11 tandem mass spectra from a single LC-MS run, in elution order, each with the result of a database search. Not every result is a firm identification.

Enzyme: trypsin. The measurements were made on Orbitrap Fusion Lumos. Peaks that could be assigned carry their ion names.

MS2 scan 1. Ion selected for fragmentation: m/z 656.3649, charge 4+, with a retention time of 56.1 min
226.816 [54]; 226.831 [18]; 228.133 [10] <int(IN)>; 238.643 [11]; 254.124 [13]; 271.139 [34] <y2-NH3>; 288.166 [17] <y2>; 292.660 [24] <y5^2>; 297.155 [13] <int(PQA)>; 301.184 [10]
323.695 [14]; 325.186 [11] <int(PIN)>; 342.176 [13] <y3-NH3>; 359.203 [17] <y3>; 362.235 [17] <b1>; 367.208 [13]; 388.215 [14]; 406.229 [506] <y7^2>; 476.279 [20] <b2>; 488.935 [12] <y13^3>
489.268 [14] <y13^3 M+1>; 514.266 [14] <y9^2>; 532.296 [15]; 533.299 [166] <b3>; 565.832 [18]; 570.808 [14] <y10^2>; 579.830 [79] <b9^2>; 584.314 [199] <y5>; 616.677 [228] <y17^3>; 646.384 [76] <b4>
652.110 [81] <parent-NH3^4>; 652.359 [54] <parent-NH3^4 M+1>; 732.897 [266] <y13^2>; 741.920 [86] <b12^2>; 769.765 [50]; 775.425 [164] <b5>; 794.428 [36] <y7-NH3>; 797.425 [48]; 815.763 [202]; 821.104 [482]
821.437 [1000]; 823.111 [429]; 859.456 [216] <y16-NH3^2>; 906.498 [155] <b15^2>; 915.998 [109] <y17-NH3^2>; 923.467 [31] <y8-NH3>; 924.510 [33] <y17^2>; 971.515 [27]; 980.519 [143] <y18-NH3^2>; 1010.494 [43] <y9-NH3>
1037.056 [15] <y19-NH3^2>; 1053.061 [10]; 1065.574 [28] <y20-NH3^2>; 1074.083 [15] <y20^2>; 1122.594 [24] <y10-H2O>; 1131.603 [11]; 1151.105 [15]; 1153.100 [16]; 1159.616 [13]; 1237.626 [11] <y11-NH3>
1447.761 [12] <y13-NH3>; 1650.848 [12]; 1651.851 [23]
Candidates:
1. (+304.21)-GNGIELGGRPINISEARPQAP(+15.99)R (moderate, 75%)

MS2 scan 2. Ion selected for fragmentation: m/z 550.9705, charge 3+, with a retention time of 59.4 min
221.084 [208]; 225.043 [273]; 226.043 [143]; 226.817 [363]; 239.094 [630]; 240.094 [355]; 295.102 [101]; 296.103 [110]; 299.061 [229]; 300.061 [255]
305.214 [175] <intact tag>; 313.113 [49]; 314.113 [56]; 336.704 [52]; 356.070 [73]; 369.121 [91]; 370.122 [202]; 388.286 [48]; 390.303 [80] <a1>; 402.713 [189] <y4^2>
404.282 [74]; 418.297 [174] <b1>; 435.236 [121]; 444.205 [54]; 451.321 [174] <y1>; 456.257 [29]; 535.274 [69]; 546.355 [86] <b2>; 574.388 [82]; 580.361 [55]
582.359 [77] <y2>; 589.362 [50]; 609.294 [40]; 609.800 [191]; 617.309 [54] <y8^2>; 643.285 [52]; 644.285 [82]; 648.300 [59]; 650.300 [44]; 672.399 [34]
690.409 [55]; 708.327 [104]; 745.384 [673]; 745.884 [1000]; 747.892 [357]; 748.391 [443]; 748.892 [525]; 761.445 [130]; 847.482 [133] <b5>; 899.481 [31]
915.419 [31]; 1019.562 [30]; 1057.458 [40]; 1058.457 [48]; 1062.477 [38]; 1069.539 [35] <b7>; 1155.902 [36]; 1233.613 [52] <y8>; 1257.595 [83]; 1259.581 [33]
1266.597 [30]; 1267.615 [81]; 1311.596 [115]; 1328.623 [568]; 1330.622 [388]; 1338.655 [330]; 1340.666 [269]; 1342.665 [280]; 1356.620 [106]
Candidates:
1. (+304.21)-IQVSDAEMK(+304.21) and a sodium ion in place of a proton (+21.982 Da), position not fixed by the fragments (very weak, 25%)

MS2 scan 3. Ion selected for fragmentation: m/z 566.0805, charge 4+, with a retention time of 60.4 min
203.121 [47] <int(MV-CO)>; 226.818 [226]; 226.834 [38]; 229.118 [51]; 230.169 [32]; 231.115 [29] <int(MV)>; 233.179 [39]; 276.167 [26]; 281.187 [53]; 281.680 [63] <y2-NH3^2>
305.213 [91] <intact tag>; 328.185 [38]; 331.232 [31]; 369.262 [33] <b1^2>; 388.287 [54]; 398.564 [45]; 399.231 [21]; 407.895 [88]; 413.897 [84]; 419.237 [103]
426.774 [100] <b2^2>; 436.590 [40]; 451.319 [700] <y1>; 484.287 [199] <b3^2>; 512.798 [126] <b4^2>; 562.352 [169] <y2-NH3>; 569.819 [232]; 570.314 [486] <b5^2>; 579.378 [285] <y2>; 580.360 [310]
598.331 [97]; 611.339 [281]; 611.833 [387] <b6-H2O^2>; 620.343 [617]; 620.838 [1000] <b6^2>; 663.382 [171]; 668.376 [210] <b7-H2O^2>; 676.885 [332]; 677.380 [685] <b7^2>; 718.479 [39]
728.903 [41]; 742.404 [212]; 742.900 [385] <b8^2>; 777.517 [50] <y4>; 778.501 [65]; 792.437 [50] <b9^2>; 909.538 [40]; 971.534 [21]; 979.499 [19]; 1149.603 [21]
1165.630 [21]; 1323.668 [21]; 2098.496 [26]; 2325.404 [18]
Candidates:
1. (+304.21)-K(+304.21)DDGN(+0.98)TIMVVQK(+304.21) (weak, 55%)
2. (+304.21)-K(+304.21)DDGNTIMVVQ(+0.98)K(+304.21) (very weak, 10%)

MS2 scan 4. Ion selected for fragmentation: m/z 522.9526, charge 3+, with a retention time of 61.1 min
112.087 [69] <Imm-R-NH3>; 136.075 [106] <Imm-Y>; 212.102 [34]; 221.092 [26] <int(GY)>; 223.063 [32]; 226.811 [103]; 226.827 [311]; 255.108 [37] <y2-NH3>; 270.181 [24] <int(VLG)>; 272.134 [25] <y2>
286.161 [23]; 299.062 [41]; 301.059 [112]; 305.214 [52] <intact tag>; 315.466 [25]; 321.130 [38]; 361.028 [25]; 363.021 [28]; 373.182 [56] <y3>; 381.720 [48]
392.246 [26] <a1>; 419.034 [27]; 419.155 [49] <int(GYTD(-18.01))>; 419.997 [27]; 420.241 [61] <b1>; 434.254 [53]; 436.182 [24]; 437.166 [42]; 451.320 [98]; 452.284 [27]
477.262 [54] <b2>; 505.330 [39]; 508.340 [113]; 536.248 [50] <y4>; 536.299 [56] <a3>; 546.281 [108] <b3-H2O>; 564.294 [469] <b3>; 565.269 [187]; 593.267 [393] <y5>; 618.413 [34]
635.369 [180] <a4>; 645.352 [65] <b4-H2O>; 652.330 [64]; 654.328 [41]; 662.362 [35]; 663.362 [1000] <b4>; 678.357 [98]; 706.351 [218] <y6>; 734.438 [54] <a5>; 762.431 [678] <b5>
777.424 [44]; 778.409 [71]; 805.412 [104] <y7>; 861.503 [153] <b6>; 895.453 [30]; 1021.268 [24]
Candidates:
1. (+304.21)-DGSVVVLGYTD(-18.01)R (strong, 85%)

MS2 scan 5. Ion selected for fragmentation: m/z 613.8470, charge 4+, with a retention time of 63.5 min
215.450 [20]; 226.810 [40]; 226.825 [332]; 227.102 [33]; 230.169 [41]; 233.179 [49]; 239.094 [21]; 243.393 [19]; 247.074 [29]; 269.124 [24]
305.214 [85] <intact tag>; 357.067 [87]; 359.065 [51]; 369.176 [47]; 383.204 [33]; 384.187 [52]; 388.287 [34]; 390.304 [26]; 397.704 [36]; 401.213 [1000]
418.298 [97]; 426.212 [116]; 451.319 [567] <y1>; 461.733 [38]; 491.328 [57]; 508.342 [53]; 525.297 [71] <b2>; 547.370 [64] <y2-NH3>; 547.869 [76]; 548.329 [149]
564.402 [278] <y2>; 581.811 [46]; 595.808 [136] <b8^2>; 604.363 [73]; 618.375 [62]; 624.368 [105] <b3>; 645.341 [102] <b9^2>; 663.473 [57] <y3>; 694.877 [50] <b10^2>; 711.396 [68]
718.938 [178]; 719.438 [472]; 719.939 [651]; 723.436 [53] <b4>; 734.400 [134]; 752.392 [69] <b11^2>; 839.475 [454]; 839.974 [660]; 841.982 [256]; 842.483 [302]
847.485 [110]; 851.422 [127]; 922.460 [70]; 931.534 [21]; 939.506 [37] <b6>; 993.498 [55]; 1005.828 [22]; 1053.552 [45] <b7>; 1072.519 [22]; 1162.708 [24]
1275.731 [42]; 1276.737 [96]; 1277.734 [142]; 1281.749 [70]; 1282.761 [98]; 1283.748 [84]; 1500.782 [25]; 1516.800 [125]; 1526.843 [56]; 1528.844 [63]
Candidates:
1. (+304.21)-GYVVTN(+0.98)NHVVDNATVIK(+304.21) (strong, 90%)
2. (+304.21)-GYVVTNN(+0.98)HVVDNATVIK(+304.21) (very weak, 5%)

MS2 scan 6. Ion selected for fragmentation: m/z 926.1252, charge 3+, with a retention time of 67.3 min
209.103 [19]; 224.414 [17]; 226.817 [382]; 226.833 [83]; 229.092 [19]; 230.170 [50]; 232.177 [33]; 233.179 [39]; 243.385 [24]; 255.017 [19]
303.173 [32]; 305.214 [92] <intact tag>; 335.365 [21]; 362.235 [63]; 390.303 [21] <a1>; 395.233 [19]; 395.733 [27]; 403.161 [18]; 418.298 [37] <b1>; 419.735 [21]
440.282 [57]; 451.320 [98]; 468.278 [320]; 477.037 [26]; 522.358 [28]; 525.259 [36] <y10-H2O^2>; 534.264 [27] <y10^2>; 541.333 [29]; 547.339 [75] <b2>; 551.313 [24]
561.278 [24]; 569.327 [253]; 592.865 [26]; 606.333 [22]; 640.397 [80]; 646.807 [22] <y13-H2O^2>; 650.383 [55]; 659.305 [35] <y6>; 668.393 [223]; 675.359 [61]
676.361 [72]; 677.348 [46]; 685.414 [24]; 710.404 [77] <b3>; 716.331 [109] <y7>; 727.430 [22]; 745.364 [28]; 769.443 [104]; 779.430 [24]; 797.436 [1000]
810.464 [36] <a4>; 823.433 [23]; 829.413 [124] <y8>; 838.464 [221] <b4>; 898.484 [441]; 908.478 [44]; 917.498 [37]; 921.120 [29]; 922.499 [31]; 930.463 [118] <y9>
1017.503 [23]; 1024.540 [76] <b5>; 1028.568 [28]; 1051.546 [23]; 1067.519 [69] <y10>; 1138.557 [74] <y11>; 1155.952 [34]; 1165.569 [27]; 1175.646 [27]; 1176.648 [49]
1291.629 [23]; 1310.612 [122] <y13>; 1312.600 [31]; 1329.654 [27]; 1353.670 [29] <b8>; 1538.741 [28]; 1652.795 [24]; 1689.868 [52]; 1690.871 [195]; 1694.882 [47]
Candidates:
1. (+304.21)-LEYQWTNNIGDAHTIGTRPDNG (very strong, 99%)

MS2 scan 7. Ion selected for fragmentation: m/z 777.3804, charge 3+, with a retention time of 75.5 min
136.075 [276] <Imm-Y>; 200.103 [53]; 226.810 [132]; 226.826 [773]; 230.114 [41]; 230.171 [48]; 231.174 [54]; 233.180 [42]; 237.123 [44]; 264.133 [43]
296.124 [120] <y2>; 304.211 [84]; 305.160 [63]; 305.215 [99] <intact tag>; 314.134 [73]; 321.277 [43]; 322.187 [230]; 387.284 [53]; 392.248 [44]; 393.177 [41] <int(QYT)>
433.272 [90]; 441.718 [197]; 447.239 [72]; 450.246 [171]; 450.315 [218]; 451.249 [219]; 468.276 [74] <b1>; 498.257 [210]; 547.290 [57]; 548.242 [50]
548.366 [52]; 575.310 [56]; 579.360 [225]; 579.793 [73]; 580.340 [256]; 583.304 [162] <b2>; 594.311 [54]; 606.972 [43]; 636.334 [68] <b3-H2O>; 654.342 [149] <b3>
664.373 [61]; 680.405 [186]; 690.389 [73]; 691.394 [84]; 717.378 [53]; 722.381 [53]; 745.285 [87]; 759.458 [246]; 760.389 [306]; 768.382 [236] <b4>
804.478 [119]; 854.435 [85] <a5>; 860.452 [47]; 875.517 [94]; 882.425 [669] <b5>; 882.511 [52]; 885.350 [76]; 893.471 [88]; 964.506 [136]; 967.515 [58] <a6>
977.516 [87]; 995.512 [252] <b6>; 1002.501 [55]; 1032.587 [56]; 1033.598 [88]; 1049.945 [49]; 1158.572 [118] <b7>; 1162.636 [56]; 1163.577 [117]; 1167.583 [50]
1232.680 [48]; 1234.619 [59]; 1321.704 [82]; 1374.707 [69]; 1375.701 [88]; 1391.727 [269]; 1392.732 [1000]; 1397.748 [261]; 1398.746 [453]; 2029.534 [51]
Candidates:
1. (+304.21)-YDANNIYLAAQYTQTYN (very strong, 99%)

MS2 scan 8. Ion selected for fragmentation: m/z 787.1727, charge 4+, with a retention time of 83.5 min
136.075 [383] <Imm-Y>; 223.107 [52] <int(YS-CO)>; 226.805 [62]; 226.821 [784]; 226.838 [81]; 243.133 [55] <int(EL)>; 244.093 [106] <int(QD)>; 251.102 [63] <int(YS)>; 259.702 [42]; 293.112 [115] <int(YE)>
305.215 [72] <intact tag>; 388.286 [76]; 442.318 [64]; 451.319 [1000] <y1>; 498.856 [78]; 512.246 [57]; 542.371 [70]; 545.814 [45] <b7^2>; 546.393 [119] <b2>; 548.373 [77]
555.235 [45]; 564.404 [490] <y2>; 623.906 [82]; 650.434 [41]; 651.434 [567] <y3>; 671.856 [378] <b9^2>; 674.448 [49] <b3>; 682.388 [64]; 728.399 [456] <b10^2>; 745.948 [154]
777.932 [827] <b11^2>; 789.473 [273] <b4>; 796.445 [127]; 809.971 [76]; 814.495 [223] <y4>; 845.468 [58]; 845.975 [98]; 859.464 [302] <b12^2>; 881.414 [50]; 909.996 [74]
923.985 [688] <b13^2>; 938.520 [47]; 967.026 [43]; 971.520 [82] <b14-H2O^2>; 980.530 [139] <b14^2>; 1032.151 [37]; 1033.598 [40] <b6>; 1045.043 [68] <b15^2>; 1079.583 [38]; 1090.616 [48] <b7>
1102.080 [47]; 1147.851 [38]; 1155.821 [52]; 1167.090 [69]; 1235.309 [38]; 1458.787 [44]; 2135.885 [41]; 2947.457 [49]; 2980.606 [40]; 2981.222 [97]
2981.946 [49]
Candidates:
1. K(+304.21)LQDPFGHDLVYELEGGEYSLK(+304.21) (weak, 55%)
2. (+304.21)-KLQDPFGHDLVYELEGGEYSLK(+304.21) (weak, 40%)

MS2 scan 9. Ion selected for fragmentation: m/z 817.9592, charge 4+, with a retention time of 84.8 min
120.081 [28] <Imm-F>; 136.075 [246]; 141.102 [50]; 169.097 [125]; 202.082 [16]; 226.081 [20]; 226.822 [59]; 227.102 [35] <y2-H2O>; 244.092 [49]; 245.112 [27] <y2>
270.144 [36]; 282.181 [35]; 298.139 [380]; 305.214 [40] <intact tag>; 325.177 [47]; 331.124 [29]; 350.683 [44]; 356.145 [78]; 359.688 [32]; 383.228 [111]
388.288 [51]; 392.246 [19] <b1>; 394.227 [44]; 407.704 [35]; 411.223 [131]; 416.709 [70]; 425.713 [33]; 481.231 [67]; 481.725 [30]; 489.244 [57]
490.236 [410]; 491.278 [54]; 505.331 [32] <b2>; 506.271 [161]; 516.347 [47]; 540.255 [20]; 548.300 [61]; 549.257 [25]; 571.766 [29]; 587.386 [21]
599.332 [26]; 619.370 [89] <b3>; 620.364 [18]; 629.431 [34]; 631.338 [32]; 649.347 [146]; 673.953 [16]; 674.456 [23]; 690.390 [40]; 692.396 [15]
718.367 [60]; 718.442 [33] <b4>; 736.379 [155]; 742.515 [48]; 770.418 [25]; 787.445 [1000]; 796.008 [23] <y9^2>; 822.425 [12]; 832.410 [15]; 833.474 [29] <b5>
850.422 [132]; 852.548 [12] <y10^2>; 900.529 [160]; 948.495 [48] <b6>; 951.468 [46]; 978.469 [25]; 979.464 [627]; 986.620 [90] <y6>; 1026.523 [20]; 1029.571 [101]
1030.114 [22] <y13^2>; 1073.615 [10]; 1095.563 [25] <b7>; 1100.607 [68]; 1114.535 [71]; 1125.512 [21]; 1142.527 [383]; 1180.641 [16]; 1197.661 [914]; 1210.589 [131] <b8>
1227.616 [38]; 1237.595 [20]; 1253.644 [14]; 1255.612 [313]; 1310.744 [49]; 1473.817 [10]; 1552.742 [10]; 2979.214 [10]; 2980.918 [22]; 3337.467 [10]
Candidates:
1. (+304.21)-SINVDDFDPEELATK(+304.21)PVK(+304.21)LPE (strong, 90%)

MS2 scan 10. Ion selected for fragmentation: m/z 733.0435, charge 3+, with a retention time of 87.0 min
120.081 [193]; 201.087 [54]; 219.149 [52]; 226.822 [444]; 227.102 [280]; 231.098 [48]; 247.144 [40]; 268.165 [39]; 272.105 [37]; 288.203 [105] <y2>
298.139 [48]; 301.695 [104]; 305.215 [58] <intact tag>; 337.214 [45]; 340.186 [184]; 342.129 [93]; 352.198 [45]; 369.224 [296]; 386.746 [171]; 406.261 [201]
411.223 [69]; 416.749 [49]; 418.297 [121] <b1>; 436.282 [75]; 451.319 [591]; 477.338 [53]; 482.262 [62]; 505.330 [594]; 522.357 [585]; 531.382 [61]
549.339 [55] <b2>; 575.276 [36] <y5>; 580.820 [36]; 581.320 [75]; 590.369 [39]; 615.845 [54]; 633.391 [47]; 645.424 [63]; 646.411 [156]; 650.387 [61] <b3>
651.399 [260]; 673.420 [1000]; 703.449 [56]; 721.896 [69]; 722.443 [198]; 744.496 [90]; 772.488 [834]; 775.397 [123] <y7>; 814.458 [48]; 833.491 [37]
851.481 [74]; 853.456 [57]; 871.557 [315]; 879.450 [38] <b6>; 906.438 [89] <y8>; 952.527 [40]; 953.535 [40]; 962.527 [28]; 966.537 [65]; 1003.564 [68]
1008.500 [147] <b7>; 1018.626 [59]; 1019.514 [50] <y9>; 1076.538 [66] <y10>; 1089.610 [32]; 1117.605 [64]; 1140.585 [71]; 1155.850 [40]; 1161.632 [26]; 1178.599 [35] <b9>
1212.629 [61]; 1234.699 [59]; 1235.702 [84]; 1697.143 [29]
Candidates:
1. (+304.21)-LMTN(+0.98)GGEIGLMSLDGDLR (moderate, 80%)

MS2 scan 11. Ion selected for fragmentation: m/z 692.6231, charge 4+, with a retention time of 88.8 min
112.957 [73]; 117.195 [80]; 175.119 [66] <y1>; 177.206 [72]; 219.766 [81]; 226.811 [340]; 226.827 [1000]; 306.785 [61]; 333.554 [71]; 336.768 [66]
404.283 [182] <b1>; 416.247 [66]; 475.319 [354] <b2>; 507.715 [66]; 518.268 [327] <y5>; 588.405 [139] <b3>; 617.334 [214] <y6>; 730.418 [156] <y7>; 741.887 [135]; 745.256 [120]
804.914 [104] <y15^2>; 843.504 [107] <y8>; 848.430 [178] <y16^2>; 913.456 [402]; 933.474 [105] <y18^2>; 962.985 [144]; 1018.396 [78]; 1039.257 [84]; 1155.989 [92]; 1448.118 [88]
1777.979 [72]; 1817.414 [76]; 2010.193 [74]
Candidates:
1. (+304.21)-VALQDAGLSVSDIDDVILVGGQTR with a sodium ion in place of a proton (+21.982 Da) (unlocalised) (weak, 40%)